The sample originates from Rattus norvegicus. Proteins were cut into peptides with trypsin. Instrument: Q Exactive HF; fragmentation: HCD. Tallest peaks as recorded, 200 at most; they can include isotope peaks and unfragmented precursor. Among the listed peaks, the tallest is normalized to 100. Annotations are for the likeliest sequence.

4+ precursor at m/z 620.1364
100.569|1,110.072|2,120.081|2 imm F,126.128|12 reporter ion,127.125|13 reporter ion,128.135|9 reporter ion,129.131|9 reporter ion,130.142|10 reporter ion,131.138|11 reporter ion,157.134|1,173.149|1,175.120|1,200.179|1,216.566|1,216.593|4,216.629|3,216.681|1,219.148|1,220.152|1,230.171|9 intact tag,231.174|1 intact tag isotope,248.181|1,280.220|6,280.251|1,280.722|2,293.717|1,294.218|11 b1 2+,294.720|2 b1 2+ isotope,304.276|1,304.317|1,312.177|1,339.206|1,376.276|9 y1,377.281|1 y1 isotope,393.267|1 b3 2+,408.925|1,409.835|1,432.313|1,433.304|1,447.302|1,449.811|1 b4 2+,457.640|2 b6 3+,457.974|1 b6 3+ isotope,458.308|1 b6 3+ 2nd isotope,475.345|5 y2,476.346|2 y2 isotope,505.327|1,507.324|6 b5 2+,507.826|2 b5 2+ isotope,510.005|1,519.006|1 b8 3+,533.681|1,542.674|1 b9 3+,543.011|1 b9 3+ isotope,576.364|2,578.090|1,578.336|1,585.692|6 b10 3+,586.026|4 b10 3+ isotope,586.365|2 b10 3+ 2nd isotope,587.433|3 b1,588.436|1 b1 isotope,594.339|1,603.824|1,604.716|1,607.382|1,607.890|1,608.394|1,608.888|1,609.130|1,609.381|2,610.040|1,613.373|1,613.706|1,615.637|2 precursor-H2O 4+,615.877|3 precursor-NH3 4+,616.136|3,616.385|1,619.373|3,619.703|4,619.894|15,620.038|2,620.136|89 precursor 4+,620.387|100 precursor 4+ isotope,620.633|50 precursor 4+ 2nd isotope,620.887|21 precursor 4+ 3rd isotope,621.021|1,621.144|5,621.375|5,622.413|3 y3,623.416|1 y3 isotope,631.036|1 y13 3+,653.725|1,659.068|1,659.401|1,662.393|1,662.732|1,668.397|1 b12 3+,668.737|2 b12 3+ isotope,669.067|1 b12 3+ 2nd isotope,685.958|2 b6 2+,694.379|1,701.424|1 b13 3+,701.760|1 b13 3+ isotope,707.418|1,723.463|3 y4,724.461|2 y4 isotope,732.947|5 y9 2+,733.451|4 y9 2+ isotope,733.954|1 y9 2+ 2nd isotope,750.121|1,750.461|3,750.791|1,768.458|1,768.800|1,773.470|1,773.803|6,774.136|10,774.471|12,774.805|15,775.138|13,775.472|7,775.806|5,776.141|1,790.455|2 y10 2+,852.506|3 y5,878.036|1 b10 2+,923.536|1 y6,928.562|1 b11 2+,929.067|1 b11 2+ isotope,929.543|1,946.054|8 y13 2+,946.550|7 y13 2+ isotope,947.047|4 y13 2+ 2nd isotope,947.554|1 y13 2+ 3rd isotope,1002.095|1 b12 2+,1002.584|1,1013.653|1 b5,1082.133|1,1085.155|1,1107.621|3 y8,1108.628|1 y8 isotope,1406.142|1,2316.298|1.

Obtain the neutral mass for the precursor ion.
2476.516 Da [(m/z − 1.00728) × 4].

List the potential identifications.
[+229.1629]-K[+229.1629]PTLDK[+229.1629]PSAETFVK[+229.1629]
Assignment confidence: confident